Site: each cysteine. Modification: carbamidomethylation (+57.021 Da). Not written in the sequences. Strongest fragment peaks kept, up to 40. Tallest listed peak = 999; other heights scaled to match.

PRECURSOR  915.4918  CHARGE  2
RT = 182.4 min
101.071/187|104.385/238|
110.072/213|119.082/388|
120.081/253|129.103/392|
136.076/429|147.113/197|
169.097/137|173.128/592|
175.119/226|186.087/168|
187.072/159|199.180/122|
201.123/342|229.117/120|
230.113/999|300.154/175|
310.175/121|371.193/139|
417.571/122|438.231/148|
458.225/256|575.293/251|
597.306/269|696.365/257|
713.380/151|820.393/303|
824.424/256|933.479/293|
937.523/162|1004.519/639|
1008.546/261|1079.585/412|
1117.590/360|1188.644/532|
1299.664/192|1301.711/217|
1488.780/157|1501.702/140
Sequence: TQLDALAIAIGTSHGAYK
How sure: very strong, 99%
Other possibilities: nothing close
Modifications: none | Error: +0.4 ppm | Bond coverage: 12 of 17 | Protein: Fructose-1,6-bisphosphate aldolase (fba, A0ABR4R8W4) | Position in protein: 185-202 | Organism: Bordetella bronchiseptica | Observed mass: 1828.969 Da
Annotated peaks: 101.071 = immonium Q, 110.072 = immonium H, 129.103 = y1-18, 136.076 = immonium Y, 147.113 = y1, 187.072 = DA internal, 229.117 = LD internal, 230.113 = b2, 300.154 = LDA internal, 310.175 = y2, 371.193 = DALA internal, 438.231 = y4, 458.225 = b4, 575.293 = y5, 696.365 = b7-17, 713.380 = b7, 820.393 = y8, 933.479 = y9, 1004.519 = y10, 1117.590 = y11, 1188.644 = y12, 1301.711 = y13
Another precursor seems to contribute: SLESDGYAAIQVTYGTR, charge 2, m/z 915.95; its peaks: 175.119 = y1, 201.123 = b2, 824.424 = y7, 1008.546 = y9, 1079.585 = y10, 1299.664 = y12

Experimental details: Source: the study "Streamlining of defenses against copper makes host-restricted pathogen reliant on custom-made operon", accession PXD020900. Material from Bordetella bronchiseptica was analysed. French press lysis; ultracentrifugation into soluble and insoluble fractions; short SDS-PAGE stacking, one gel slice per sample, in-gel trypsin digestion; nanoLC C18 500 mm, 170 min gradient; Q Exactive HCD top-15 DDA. The peptides result from digestion with trypsin. Run on Q Exactive.